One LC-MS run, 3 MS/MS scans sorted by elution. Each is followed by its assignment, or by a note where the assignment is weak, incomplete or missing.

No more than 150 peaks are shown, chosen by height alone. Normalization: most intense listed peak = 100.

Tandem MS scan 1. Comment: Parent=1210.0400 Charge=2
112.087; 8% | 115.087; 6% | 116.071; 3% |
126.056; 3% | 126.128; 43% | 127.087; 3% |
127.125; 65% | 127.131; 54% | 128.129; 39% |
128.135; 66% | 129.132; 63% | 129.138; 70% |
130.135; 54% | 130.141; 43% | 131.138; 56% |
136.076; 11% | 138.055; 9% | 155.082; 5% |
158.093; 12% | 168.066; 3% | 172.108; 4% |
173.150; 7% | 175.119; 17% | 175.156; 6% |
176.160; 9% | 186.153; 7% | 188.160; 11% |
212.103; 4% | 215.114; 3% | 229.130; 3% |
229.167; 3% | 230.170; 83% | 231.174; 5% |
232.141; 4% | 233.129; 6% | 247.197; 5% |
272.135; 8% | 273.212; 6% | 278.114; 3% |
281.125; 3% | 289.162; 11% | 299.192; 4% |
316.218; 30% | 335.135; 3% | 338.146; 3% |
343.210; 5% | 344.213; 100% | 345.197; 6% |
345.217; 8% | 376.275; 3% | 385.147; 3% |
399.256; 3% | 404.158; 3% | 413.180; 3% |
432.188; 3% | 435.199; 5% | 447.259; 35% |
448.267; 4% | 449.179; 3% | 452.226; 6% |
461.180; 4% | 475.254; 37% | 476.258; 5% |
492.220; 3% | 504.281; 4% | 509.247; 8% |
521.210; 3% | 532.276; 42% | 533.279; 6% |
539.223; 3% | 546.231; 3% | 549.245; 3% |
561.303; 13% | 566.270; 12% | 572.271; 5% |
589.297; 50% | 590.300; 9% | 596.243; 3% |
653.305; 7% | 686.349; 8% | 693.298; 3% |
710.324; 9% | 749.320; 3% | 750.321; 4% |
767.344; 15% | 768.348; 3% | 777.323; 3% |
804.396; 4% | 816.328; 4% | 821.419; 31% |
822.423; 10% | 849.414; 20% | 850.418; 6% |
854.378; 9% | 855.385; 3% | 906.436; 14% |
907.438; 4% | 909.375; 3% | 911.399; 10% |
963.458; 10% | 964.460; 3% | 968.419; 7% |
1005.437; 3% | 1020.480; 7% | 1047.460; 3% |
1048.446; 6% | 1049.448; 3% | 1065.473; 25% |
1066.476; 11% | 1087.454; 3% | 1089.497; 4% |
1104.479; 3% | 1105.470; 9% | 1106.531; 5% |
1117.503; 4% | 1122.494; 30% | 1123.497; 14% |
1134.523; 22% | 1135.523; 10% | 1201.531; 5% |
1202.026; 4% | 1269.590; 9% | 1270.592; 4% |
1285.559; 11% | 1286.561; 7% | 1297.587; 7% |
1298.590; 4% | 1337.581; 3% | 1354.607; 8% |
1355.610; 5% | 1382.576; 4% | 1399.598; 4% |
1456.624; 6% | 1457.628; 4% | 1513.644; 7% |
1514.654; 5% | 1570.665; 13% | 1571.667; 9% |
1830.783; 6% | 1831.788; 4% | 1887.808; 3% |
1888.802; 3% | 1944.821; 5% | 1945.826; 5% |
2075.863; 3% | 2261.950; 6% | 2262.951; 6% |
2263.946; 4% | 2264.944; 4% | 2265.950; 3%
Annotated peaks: 112.09 -> imm R-NH3, 126.13 -> reporter ion, 127.09 -> int GP-CO, 127.13 -> reporter ion, 127.13 -> reporter ion, 128.13 -> reporter ion, 128.14 -> reporter ion, 129.13 -> reporter ion, 129.14 -> reporter ion, 130.14 -> reporter ion, 130.14 -> reporter ion, 131.14 -> reporter ion, 136.08 -> imm Y, 155.08 -> int GP, 158.09 -> y1-NH3, 175.12 -> y1, 212.10 -> int GGP, 215.11 -> y2-NH3, 230.17 -> cleaved tag, 231.17 -> cleaved tag M+1, 232.14 -> y2, 272.14 -> y3-NH3, 278.11 -> int NY, 289.16 -> y3, 316.22 -> a1, 335.14 -> int GNY, 344.21 -> b1, 345.22 -> b1 M+1, 413.18 -> int PGGSGG, 432.19 -> int NYGP, 435.20 -> y4-NH3, 447.26 -> a2, 448.27 -> a2 M+1, 452.23 -> y4, 475.25 -> b2, 476.26 -> b2 M+1, 492.22 -> y5-NH3, 504.28 -> a3, 509.25 -> y5, 532.28 -> b3, 533.28 -> b3 M+1, 546.23 -> int PYGGGN, 549.25 -> y6-NH3, 561.30 -> a4, 566.27 -> y6, 572.27 -> b4-NH3, 589.30 -> b4, 590.30 -> b4 M+1, 653.31 -> y7, 686.35 -> b5, 693.30 -> y8-NH3, 710.32 -> y8, 750.32 -> y9-NH3, 767.34 -> y9, 768.35 -> y9 M+1, 777.32 -> y19-NH3(2+), 821.42 -> a6, 822.42 -> a6 M+1, 849.41 -> b6, 850.42 -> b6 M+1, 854.38 -> y10, 855.39 -> y10 M+1, 906.44 -> b7, 907.44 -> b7 M+1, 911.40 -> y11, 963.46 -> b8, 964.46 -> b8 M+1, 968.42 -> y12, 1020.48 -> b9, 1047.46 -> y13-H2O, 1048.45 -> y13-NH3, 1049.45 -> y13-NH3 M+1, 1065.47 -> y13, 1066.48 -> y13 M+1, 1104.48 -> y14-H2O, 1105.47 -> y14-NH3, 1106.53 -> a10, 1117.50 -> b10-NH3, 1122.49 -> y14, 1123.50 -> y14 M+1, 1134.52 -> b10, 1135.52 -> b10 M+1, 1201.53 -> precursor-NH3(2+), 1202.03 -> precursor-NH3(2+) M+1, 1269.59 -> a11, 1270.59 -> a11 M+1, 1285.56 -> y15, 1286.56 -> y15 M+1, 1297.59 -> b11, 1298.59 -> b11 M+1, 1337.58 -> b12-NH3, 1354.61 -> b12, 1355.61 -> b12 M+1, 1382.58 -> y16-NH3, 1399.60 -> y16, 1456.62 -> y17, 1457.63 -> y17 M+1, 1513.64 -> y18, 1514.65 -> y18 M+1, 1570.67 -> y19, 1571.67 -> y19 M+1, 1830.78 -> y21, 1831.79 -> y21 M+1, 1887.81 -> y22, 1888.80 -> y22 M+1, 1944.82 -> y23, 1945.83 -> y23 M+1, 2075.86 -> y24
Top hit: (+229.16)-NMGGPYGGGNYGPGGSGGSGGYGGR
ID confidence: near certain
Intensity explained: 90%
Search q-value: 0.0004
Source protein: Heterogeneous nuclear ribonucleoproteins A2/B1 (Hnrnpa2b1, O88569)
Location: 326-350

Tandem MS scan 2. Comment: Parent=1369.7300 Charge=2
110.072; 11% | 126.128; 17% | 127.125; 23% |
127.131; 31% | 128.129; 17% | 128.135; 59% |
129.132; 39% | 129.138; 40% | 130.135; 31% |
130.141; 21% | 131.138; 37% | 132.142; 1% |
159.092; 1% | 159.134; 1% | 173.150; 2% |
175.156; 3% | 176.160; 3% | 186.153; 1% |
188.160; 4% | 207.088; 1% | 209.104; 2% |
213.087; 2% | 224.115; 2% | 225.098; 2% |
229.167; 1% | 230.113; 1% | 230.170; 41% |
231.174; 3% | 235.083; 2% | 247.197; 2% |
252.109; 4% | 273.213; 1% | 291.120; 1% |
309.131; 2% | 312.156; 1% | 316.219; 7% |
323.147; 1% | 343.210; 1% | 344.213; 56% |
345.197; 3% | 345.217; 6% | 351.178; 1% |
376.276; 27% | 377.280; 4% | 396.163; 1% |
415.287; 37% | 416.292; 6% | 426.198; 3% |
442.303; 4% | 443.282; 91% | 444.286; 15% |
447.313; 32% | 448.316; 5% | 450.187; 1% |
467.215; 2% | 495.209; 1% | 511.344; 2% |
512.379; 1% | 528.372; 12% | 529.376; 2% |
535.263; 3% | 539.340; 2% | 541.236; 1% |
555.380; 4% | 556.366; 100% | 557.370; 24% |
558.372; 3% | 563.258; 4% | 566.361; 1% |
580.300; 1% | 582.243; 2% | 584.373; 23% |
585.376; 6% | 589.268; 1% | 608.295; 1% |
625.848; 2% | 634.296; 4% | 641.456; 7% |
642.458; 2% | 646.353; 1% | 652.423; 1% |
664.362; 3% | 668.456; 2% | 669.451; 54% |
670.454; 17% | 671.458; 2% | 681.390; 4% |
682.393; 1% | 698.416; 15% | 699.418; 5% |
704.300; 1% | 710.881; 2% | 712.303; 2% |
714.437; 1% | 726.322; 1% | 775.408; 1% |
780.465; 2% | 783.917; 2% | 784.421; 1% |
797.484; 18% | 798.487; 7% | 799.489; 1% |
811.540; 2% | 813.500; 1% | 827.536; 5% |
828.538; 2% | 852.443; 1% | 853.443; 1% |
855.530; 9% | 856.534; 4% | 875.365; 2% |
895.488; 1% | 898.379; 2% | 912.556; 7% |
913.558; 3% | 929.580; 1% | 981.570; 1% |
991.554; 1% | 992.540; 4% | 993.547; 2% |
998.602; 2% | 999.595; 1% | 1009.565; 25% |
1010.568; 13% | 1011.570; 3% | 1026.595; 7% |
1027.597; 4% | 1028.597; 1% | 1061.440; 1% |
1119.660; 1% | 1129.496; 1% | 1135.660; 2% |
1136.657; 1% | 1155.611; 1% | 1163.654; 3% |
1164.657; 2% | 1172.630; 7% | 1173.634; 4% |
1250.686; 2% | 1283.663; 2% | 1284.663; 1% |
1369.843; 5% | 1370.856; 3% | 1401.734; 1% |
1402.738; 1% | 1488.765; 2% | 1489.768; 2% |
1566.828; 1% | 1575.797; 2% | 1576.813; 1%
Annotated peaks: 110.07 -> imm H, 126.13 -> reporter ion, 127.13 -> reporter ion, 127.13 -> reporter ion, 128.13 -> reporter ion, 128.14 -> reporter ion, 129.13 -> reporter ion, 129.14 -> reporter ion, 130.14 -> reporter ion, 130.14 -> reporter ion, 131.14 -> reporter ion, 132.14 -> reporter ion M+1, 159.09 -> imm W, 207.09 -> int HS-H2O, 209.10 -> int HA, 213.09 -> int PD, 224.12 -> int NH-CO, 225.10 -> int HS, 230.11 -> int TQ, 230.17 -> cleaved tag, 231.17 -> cleaved tag M+1, 252.11 -> int NH, 309.13 -> int GNH, 312.16 -> int PDV, 316.22 -> a1, 323.15 -> int NHA, 344.21 -> b1, 345.22 -> b1 M+1, 351.18 -> int VNH, 376.28 -> y1, 377.28 -> y1 M+1, 396.16 -> int GNHS, 415.29 -> a2, 416.29 -> a2 M+1, 426.20 -> int PDVN, 443.28 -> b2, 444.29 -> b2 M+1, 447.31 -> y2, 448.32 -> y2 M+1, 495.21 -> int WGNH, 528.37 -> a3, 529.38 -> a3 M+1, 539.34 -> b3-NH3, 556.37 -> b3, 557.37 -> b3 M+1, 558.37 -> b3 M+2, 563.26 -> int PDVNH, 566.36 -> y3-H2O, 584.37 -> y3, 585.38 -> y3 M+1, 634.30 -> int PDVNHA, 641.46 -> a4, 642.46 -> a4 M+1, 652.42 -> b4-NH3, 669.45 -> b4, 670.45 -> b4 M+1, 671.46 -> b4 M+2, 681.39 -> y4-NH3, 682.39 -> y4-NH3 M+1, 698.42 -> y4, 699.42 -> y4 M+1, 710.88 -> b11-H2O(2+), 775.41 -> b12-NH3(2+), 783.92 -> b12(2+), 784.42 -> b12(2+) M+1, 797.48 -> y5, 798.49 -> y5 M+1, 799.49 -> y5 M+2, 827.54 -> a5, 828.54 -> a5 M+1, 855.53 -> b5, 856.53 -> b5 M+1, 895.49 -> y6-NH3, 912.56 -> b6, 913.56 -> b6 M+1, 991.55 -> y7-H2O, 992.54 -> y7-NH3, 993.55 -> y7-NH3 M+1, 998.60 -> a7, 1009.57 -> y7, 1010.57 -> y7 M+1, 1011.57 -> y7 M+2, 1026.60 -> b7, 1027.60 -> b7 M+1, 1028.60 -> b7 M+2, 1135.66 -> a8, 1136.66 -> a8 M+1, 1155.61 -> y8-NH3, 1163.65 -> b8, 1164.66 -> b8 M+1, 1172.63 -> y8, 1173.63 -> y8 M+1, 1250.69 -> b9, 1283.66 -> y9-NH3, 1284.66 -> y9-NH3 M+1, 1401.73 -> y10, 1402.74 -> y10 M+1, 1488.77 -> y11, 1489.77 -> y11 M+1, 1566.83 -> b12, 1575.80 -> y12, 1576.81 -> y12 M+1
Top hit: (+229.16)-NVIIWGNHSSTQYPDVNHAK(+229.16)
ID confidence: near certain
Intensity explained: 93%
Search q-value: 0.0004
Source protein: Malate dehydrogenase, cytoplasmic (Mdh1, P14152)
Location: 180-199

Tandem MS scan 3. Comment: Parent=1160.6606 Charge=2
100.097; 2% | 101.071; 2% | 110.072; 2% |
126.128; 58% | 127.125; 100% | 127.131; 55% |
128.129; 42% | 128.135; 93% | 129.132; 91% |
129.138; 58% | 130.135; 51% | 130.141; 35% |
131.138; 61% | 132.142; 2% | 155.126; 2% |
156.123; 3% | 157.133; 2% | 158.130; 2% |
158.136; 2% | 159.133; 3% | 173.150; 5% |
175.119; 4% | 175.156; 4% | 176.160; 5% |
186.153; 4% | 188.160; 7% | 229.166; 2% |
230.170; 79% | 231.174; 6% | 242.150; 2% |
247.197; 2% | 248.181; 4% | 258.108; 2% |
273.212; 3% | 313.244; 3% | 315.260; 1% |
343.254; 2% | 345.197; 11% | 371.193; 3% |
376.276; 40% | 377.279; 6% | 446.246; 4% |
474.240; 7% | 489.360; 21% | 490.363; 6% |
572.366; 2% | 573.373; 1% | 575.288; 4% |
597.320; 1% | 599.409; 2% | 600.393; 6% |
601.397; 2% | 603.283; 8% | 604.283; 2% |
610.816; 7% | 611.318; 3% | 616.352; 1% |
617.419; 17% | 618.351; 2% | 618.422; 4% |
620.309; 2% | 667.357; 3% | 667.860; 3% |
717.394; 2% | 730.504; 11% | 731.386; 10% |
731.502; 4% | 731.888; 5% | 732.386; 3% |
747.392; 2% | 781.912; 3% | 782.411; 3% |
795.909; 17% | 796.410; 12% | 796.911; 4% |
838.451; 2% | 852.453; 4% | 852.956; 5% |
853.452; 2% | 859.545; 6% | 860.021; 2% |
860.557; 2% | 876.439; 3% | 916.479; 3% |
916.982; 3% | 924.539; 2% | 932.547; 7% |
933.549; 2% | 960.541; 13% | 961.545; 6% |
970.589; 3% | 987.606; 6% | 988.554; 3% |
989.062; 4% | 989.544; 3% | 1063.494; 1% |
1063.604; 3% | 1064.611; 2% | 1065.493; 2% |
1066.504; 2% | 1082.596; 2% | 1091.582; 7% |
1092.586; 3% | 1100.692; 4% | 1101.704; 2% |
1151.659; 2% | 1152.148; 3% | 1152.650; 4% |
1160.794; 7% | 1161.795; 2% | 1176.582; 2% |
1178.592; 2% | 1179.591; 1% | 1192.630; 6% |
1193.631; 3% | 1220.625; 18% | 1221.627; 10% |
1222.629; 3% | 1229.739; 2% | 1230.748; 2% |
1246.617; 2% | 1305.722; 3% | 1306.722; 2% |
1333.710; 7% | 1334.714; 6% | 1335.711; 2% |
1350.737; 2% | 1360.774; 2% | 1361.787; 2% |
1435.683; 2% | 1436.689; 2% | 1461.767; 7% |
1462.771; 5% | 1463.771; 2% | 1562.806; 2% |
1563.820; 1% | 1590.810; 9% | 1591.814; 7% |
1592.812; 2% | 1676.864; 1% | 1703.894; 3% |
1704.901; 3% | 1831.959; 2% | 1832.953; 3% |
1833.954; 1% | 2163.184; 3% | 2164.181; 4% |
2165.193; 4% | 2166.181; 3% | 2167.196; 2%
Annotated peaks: 101.07 -> imm Q, 126.13 -> reporter ion, 127.13 -> reporter ion, 127.13 -> reporter ion, 128.13 -> reporter ion, 128.14 -> reporter ion, 129.13 -> reporter ion, 129.14 -> reporter ion, 130.14 -> reporter ion, 130.14 -> reporter ion, 131.14 -> reporter ion, 132.14 -> reporter ion M+1, 230.17 -> cleaved tag, 231.17 -> cleaved tag M+1, 242.15 -> int LQ, 258.11 -> int QE, 345.20 -> b1, 371.19 -> int ELQ, 376.28 -> y1, 377.28 -> y1 M+1, 446.25 -> a2, 474.24 -> b2, 489.36 -> y2, 490.36 -> y2 M+1, 575.29 -> a3, 599.41 -> y3-H2O, 600.39 -> y3-NH3, 601.40 -> y3-NH3 M+1, 603.28 -> b3, 604.28 -> b3 M+1, 610.82 -> b6(2+), 611.32 -> b6(2+) M+1, 616.35 -> int EEK(+229.16), 617.42 -> y3, 618.35 -> int EK(+229.16)M, 618.42 -> y3 M+1, 667.36 -> b7(2+), 667.86 -> b7(2+) M+1, 730.50 -> y4, 731.39 -> b8(2+), 731.50 -> y4 M+1, 731.89 -> b8(2+) M+1, 732.39 -> b8(2+) M+2, 747.39 -> int EEK(+229.16)M, 795.91 -> b9(2+), 796.41 -> b9(2+) M+1, 796.91 -> b9(2+) M+2, 852.45 -> b10(2+), 852.96 -> b10(2+) M+1, 853.45 -> b10(2+) M+2, 859.55 -> y5, 916.48 -> b11(2+), 916.98 -> b11(2+) M+1, 932.55 -> a4, 933.55 -> a4 M+1, 960.54 -> b4, 961.55 -> b4 M+1, 987.61 -> y6, 988.55 -> y12(2+), 989.06 -> y12(2+) M+1, 1091.58 -> b5, 1092.59 -> b5 M+1, 1100.69 -> y7, 1101.70 -> y7 M+1, 1151.66 -> precursor-H2O(2+), 1152.15 -> precursor-NH3(2+), 1152.65 -> precursor-NH3(2+) M+1, 1192.63 -> a6, 1193.63 -> a6 M+1, 1220.63 -> b6, 1221.63 -> b6 M+1, 1222.63 -> b6 M+2, 1229.74 -> y8, 1230.75 -> y8 M+1, 1305.72 -> a7, 1306.72 -> a7 M+1, 1333.71 -> b7, 1334.71 -> b7 M+1, 1335.71 -> b7 M+2, 1360.77 -> y9, 1361.79 -> y9 M+1, 1461.77 -> b8, 1462.77 -> b8 M+1, 1463.77 -> b8 M+2, 1562.81 -> a9, 1563.82 -> a9 M+1, 1590.81 -> b9, 1591.81 -> b9 M+1, 1592.81 -> b9 M+2, 1703.89 -> b10, 1704.90 -> b10 M+1, 1831.96 -> b11, 1832.95 -> b11 M+1, 1833.95 -> b11 M+2
Top hit: (+229.16)-DEEK(+229.16)MELQEIQLK(+229.16)
ID confidence: toss-up
Also possible: (+229.16)-DEEK(+229.16)MEIQEIQLK(+229.16) [toss-up]
Mass alone cannot separate the I and L versions.

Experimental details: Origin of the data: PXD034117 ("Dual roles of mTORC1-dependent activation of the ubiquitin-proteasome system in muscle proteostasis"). Source organism: Mus musculus. Sample details: material: skeletal muscle. The proteins were cleaved with trypsin. Instrument for these spectra: Q Exactive HF.